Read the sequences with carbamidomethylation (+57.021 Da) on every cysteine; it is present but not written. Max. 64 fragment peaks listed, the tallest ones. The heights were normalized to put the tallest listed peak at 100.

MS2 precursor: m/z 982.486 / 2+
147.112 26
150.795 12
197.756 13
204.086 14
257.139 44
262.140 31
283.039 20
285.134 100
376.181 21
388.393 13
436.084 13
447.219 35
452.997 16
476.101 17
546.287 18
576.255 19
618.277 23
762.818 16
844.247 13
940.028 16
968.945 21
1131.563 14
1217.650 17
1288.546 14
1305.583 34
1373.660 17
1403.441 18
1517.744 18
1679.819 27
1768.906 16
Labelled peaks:
* 147.11 = y1 +K
* 262.14 = y2 +D
* 376.18 = y3 +N
* 447.22 = y4 +A
* 546.29 = y5 +V
* 1679.82 = y17
* 285.13 = b2 +HF
* 576.26 = b5 +SGF
* 1305.58 = b13
* 1517.74 = b15 +IV
* 1288.55 = b13-NH3
* 257.14 = a2
Possible peptides:
1. HFSGFGDISTNAAIVANDK (very likely, 90%)
Modifications: none | Matched intensity: 57% | Cleavages seen: 8 of 18 | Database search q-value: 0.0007 | Protein: Ba1 globin, like (HBE1, A0A671UMI2) | Precursor neutral mass: 1962.957 Da

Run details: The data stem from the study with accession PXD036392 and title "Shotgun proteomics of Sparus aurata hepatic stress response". The sample is from Sparus aurata. Sample conditions: material: liver; trial: overcrowding; time: 54 days. Proteins were subjected to digestion with trypsin. The spectra were recorded on Q Exactive.